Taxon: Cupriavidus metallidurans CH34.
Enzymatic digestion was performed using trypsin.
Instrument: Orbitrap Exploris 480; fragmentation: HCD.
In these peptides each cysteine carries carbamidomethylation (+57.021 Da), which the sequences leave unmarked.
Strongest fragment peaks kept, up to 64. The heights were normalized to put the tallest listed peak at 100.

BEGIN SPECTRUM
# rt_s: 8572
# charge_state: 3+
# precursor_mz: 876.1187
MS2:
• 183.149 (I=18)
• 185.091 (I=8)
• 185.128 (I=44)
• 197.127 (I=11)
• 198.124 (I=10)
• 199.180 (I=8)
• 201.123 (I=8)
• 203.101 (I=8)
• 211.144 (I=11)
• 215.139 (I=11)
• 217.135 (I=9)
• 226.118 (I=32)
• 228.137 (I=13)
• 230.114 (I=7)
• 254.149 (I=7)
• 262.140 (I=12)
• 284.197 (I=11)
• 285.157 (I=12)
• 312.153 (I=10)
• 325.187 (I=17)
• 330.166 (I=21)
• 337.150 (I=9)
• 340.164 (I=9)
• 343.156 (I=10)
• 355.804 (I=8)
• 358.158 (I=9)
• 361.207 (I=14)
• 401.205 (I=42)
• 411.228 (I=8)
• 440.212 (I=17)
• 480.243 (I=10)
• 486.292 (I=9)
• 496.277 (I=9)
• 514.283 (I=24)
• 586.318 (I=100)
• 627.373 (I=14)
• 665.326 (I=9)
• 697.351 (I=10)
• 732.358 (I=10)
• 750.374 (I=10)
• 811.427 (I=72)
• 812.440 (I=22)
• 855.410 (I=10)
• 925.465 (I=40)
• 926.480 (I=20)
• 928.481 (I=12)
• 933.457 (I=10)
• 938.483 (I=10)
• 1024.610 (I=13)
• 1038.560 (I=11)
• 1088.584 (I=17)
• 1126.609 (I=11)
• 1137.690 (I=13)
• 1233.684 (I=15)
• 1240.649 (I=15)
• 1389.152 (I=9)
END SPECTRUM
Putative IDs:
#1 AITDLLGTYGYAFTTINPQPQVDK - 90%
Mods: none; Molecular formula: C120H184N28O38; Theoretical neutral mass: 2625.3326 Da; Precursor mass error: +0.6 ppm; Bonds covered: 11 of 23; Species: Cupriavidus metallidurans
Peak identities: y2 +DK 262.140; y3 +V 361.207; y5 +PQ 586.318; y7 +PQ 811.427; y8 +N 925.465; y9 +I 1038.560; y11 +TT 1240.649; b2 +AI 185.128; b4 +TD 401.205; b5 +L 514.283; b6 +L 627.373; y6-NH3 697.351; b5-H2O 496.277; a5 486.292; TT-H2O internal 185.091; IT-H2O internal 197.127; PQ-CO internal 198.124; TT internal 203.101; IT internal 215.139; PQ internal 226.118; LLG internal 284.197; ITD-H2O internal 312.153; INP internal 325.187; ITD internal 330.166; NPQ internal 340.164; PQVD internal 440.212; PQPQVD internal 665.326